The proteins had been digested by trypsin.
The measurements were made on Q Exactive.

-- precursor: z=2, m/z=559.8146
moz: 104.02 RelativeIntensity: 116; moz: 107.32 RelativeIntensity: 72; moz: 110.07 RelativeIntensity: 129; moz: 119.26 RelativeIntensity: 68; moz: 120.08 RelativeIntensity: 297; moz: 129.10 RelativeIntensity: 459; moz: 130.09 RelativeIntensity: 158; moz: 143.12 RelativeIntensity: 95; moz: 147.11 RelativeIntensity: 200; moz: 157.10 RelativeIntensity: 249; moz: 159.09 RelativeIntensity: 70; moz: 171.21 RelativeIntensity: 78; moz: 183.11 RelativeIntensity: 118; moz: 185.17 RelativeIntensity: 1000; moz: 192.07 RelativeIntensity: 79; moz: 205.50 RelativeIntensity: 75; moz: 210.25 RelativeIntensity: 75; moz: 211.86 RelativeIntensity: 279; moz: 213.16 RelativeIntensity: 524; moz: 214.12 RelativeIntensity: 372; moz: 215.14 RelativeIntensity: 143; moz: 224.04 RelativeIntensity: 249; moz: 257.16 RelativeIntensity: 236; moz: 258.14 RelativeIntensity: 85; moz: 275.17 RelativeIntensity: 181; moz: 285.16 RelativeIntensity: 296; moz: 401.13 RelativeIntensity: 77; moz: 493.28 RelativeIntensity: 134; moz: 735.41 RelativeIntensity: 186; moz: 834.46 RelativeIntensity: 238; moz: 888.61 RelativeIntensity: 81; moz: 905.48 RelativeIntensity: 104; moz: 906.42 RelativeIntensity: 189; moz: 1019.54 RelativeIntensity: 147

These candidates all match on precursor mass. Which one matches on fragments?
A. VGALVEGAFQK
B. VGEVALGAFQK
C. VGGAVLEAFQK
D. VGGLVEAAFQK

The answer is C. Counting the matched b and y ions gives 5 for A, 5 for B, 9 for C and 6 for D.

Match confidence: 0.99
Assigned peaks:
  185.17 int. VL-CO
  213.16 int. VL
  129.10 a2
  214.12 b3
  120.08 imm F
  285.16 b4
  157.10 b2
  834.46 y7
  257.16 y2-H2O
  147.11 y1
  735.41 y6
  275.17 y2
  130.09 y1-NH3
  1019.54 y10
  493.28 y4
  258.14 y2-NH3